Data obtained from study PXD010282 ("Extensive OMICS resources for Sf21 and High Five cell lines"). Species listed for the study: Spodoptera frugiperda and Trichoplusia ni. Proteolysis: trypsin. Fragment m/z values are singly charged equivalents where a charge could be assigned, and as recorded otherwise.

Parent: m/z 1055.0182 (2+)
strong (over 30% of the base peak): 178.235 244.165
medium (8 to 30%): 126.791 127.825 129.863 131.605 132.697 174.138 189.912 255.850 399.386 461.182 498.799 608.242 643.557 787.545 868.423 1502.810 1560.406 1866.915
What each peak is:
244.165	y2 +PK
461.182	b4
608.242	b5 +F
What it could be:
1. [Gln->pyro-Glu]-QHPDFPITNEQLEAYVPK (uncertain)
Observed mass: 2108.022 Da